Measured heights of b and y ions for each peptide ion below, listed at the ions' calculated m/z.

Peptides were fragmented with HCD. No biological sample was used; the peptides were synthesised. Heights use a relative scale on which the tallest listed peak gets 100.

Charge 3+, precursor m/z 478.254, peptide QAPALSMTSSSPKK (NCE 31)
(147.11 18%) y1
(200.10 24%) b2
(230.15 2%) y4++
(275.21 8%) y2
(317.18 8%) y6++
(367.71 17%) y7++
(372.26 38%) y3
(433.23 7%) y8++
(459.29 20%) y4
(476.74 14%) y9++
(481.28 7%) b5
(533.28 26%) y10++
(546.32 37%) y5
(568.31 11%) b6
(568.80 11%) y11++
(617.33 54%) y12++
(633.36 89%) y6
(652.85 3%) y13++
(699.35 3%) b7
(734.40 100%) y7
(865.44 30%) y8
(952.48 41%) y9
(1065.56 22%) y10
(1136.60 12%) y11

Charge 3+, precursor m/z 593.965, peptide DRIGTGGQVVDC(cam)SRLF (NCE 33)
(166.09 70%) y1
(272.14 9%) b2
(279.17 5%) y2
(300.66 1%) b6++
(329.17 7%) b7++
(341.67 5%) y5++
(385.22 5%) b3
(393.20 15%) b8++
(399.18 3%) y6++
(435.27 6%) y3
(442.24 5%) b4
(442.73 9%) b9++
(448.72 2%) y7++
(498.25 2%) y8++
(522.30 21%) y4
(543.29 12%) b5
(600.31 14%) b6
(657.33 24%) b7
(682.33 47%) y5
(751.36 15%) b14++
(785.39 100%) b8
(797.36 96%) y6
(807.90 2%) b15++
(884.46 33%) b9
(896.43 57%) y7
(983.53 2%) b10
(995.50 10%) y8
(1098.55 1%) b11

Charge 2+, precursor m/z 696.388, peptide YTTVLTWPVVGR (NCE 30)
(175.12 6%) y1
(232.14 8%) y2
(265.12 12%) b2
(357.21 2%) y6++
(366.17 3%) b3
(465.23 5%) b4
(527.33 74%) y5
(713.41 56%) y6
(814.46 100%) y7
(927.54 93%) y8
(1026.61 21%) y9
(1127.66 29%) y10

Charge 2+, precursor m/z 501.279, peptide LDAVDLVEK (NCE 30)
(147.11 50%) y1
(229.12 85%) b2
(276.16 16%) y2
(300.16 28%) b3
(375.22 10%) y3
(387.22 5%) y7++
(399.22 12%) b4
(488.31 17%) y4
(514.25 6%) b5
(603.33 46%) y5
(702.40 32%) y6
(773.44 100%) y7
(888.47 71%) y8

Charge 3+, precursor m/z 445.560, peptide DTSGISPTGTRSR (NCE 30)
(175.12 3%) y1
(217.08 9%) b2
(262.15 1%) y2
(288.66 1%) y5++
(339.19 1%) y6++
(361.14 2%) b4
(387.71 16%) y7++
(431.23 50%) y8++
(487.77 12%) y9++
(516.28 46%) y10++
(559.80 100%) y11++
(561.25 2%) b6
(576.32 1%) y5
(610.32 1%) y12++
(677.37 1%) y6
(774.42 4%) y7
(861.45 2%) y8

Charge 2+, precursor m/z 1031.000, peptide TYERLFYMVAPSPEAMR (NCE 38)
(175.12 100%) y1
(265.12 41%) b2
(306.16 7%) y2
(377.20 53%) y3
(550.26 47%) b4
(603.29 24%) y5
(690.32 8%) y6
(787.38 72%) y7
(834.42 33%) y14++
(858.41 81%) y8
(957.48 42%) y9
(973.48 10%) b7
(1088.52 56%) y10
(1104.52 38%) b8
(1203.59 22%) b9
(1251.59 51%) y11
(1274.62 44%) b10
(1398.65 40%) y12
(1511.74 13%) y13

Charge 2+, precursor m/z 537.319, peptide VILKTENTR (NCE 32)
(175.12 8%) y1
(213.16 57%) b2
(276.17 1%) y2
(326.24 7%) b3
(374.70 30%) y6++
(390.21 7%) y3
(431.24 65%) y7++
(487.79 21%) y8++
(519.25 13%) y4
(555.39 3%) b5
(620.30 100%) y5
(748.39 65%) y6
(861.48 91%) y7
(974.56 4%) y8

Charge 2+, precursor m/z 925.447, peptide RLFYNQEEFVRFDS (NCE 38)
(270.19 12%) b2
(417.26 21%) b3
(476.24 14%) b7++
(524.25 23%) y4
(580.32 27%) b4
(623.31 12%) y5
(694.37 29%) b5
(741.88 27%) b11++
(770.38 24%) y6
(822.43 20%) b6
(872.93 100%) b13++
(899.43 21%) y7
(951.47 46%) b7
(1028.47 12%) y8
(1080.51 84%) b8
(1227.58 39%) b9
(1270.57 13%) y10
(1326.65 23%) b10
(1433.63 13%) y11
(1580.70 14%) y12

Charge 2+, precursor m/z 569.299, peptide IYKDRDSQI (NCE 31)
(431.22 45%) y7++
(512.76 43%) y8++
(733.35 25%) y6
(861.44 100%) y7
(1024.51 42%) y8

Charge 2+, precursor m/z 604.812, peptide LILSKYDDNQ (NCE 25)
(147.08 16%) y1
(227.18 81%) b2
(261.12 4%) y2
(340.26 9%) b3
(376.15 1%) y3
(427.29 3%) b4
(491.17 1%) y4
(491.73 8%) y8++
(531.78 2%) b9++
(548.27 2%) y9++
(555.39 2%) b5
(654.24 4%) y5
(718.45 2%) b6
(782.33 7%) y6
(833.48 3%) b7
(869.36 33%) y7
(948.50 4%) b8
(982.45 100%) y8
(1062.55 8%) b9
(1095.53 5%) y9

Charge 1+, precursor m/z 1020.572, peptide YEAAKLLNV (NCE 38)
(232.13 5%) y2
(293.11 100%) b2
(364.15 98%) b3
(435.19 15%) b4
(563.28 7%) b5
(586.39 3%) y5
(676.37 28%) b6
(789.45 4%) b7

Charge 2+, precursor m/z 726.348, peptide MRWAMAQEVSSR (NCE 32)
(175.12 91%) y1
(262.15 16%) y2
(288.15 39%) b2
(349.18 11%) y3
(448.25 47%) y4
(502.73 10%) b8++
(545.27 25%) b4
(660.83 14%) y11++
(676.31 21%) b5
(705.35 44%) y6
(747.34 14%) b6
(776.39 47%) y7
(875.40 18%) b7
(907.43 43%) y8
(978.47 44%) y9
(1004.44 56%) b8
(1103.51 22%) b9
(1164.55 100%) y10
(1190.54 16%) b10
(1277.58 17%) b11

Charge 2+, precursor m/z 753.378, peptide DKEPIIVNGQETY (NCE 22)
(182.08 23%) y1
(244.13 15%) b2
(283.13 54%) y2
(373.17 40%) b3
(412.17 11%) y3
(470.22 2%) b4
(540.23 3%) y4
(547.80 3%) b10++
(583.31 67%) b5
(597.25 13%) y5
(612.32 14%) b11++
(662.84 47%) b12++
(695.86 2%) y12++
(696.39 100%) b6
(711.29 68%) y6
(795.46 94%) b7
(810.36 68%) y7
(909.50 23%) b8
(923.45 42%) y8
(966.53 4%) b9
(1036.53 1%) y9
(1094.58 14%) b10
(1133.58 24%) y10
(1223.63 30%) b11
(1262.63 6%) y11
(1324.67 5%) b12